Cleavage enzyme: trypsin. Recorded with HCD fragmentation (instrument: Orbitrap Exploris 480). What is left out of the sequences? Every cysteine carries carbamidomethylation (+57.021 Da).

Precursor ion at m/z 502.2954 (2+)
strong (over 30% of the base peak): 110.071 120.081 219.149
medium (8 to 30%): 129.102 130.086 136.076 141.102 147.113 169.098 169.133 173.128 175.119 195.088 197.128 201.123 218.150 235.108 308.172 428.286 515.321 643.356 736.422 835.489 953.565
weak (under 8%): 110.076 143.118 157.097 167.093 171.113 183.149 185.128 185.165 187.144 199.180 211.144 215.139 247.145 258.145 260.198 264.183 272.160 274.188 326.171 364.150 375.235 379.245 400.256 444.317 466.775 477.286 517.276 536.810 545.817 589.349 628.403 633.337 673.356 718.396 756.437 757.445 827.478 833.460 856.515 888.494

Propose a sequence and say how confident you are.
  APVYEALLK (99%)

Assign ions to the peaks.
y6: 736.422
y1-H2O: 129.102
y1: 147.113
y7: 835.489
imm(Y): 136.076
b2: 169.098
y1-NH3: 130.086
a2: 141.102
y8++: 466.775
y2: 260.198
y4: 444.317

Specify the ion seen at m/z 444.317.
The ion y4 accounts for m/z 444.317: the last 4 residues (ALLK), charge 1+.

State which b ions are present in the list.
b2.

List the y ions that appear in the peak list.
y1, y2, y4, y6, y7 and y8.

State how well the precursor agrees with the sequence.
Calculation gives m/z 502.2948, hence an error of +1.3 ppm.